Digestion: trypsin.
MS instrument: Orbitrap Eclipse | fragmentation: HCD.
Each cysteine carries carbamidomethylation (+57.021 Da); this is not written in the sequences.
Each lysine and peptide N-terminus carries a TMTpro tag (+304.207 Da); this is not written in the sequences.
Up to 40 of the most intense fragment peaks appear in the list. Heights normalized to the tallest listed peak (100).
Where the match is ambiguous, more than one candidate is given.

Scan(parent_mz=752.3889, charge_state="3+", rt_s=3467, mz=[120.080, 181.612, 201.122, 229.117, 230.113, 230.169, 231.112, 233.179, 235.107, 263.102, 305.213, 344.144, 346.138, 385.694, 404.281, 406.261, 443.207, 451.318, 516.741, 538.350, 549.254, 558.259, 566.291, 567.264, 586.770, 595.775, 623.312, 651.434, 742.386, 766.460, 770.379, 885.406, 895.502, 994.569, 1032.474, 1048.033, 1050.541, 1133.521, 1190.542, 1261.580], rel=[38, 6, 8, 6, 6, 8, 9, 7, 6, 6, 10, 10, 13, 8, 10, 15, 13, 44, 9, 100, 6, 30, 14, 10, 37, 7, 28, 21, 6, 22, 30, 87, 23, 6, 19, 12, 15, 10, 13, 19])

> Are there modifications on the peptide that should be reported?
No reportable modification.

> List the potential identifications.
{"TCGFDFTGAVEDISK": "99%"}

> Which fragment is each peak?
120.080 immonium F
201.122 int. IS
229.117 int. VE
230.113 int. TGA
235.107 int. FD-CO
263.102 int. FD
305.213 whole tag
344.144 int. VED
406.261 b(1)+
451.318 y(1)+
538.350 y(2)+
566.291 b(2)+
623.312 b(3)+
651.434 y(3)+
742.386 a(4)+
766.460 y(4)+
770.379 b(4)+
885.406 b(5)+
895.502 y(5)+
994.569 y(6)+
1032.474 b(6)+
1133.521 b(7)+
1190.542 b(8)+
1261.580 b(9)+